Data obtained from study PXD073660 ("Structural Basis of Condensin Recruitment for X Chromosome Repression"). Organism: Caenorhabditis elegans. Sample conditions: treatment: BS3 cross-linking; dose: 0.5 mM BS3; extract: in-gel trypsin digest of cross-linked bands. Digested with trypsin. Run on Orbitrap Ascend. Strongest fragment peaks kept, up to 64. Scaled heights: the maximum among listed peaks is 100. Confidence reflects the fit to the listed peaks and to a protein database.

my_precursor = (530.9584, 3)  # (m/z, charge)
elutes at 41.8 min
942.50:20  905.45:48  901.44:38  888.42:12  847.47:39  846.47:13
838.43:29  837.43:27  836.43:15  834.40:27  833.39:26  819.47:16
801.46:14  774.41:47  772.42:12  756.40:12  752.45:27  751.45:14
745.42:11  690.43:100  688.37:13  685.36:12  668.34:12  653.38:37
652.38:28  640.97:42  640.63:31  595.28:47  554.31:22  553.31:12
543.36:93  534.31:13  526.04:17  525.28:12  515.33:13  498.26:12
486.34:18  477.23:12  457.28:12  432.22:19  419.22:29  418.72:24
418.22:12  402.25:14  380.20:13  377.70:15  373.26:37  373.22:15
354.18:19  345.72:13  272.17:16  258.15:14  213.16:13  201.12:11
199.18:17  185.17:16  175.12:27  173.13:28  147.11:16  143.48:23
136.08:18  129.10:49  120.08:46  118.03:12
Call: KTNINNSEFGIVVR 0.99
Calculated mass: 1589.8526 Da | Precursor error: +0.5 ppm | Share of listed intensity explained: 31% | Backbone bonds with an ion: 8 of 13 | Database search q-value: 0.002 | Specificity: one end was not made by the enzyme | Order not fixed by the main ion series: K1-I4
Annotated peaks: 120.08 = immonium F; 175.12 = y1+; 345.72 = y6++; 373.26 = y3+; 377.70 = b7-H2O++; 457.28 = b4+; 486.34 = y4+; 525.28 = prec-NH3+++; 543.36 = y5+; 553.31 = b5-H2O+; 668.34 = b6-NH3+; 685.36 = b6+; 690.43 = y6+; 801.46 = y7-H2O+; 819.47 = y7+; 901.44 = b8+